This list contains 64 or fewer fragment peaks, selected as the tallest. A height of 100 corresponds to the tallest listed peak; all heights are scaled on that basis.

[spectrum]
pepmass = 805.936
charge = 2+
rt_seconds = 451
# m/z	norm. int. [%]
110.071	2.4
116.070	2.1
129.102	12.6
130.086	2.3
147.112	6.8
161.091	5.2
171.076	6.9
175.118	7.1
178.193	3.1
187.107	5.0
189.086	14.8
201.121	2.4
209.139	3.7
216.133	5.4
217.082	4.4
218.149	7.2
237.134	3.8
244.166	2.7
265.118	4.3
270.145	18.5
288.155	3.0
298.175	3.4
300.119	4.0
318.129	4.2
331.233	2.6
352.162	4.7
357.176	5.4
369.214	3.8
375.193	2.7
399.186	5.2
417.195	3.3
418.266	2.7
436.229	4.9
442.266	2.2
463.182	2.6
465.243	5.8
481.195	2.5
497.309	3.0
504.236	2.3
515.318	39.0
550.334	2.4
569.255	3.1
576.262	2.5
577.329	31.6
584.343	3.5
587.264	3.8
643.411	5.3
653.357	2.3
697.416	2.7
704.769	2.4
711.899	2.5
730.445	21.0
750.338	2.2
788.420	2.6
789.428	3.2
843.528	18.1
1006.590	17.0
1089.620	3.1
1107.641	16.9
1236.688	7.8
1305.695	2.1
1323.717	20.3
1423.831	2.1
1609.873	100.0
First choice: STVSETYLSKPSIAK (0.99)
Theoretical neutral mass: 1609.8563 Da
Labelled peaks:
ion	m/z
y1-H2O	129.102
y1-NH3	130.086
y1	147.112
a2	161.091
b2-H2O	171.076
int. VS	187.107
b2	189.086
y2-NH3	201.121
int. SK	216.133
int. SE	217.082
y2	218.149
int. TY	265.118
b3-H2O	270.145
b3	288.155
int. PSI	298.175
int. SET-H2O	300.119
int. SET	318.129
y3	331.233
b4-H2O	357.176
int. PSIA	369.214
b4	375.193
int. TVSE	417.195
y4	418.266
int. SETY	481.195
y5-H2O	497.309
b5	504.236
y5	515.318
b6-H2O	587.264
y6	643.411
y12-H2O^2	653.357
y13^2	711.899
y7	730.445
b7-H2O	750.338
y8	843.528
y9	1006.590
y10-H2O	1089.620
y10	1107.641
y11	1236.688
y12-H2O	1305.695
y12	1323.717

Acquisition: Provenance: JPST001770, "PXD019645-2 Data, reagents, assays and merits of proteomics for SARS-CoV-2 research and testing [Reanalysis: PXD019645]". The digest was prepared with trypsin. Instrument | Orbitrap Fusion Lumos.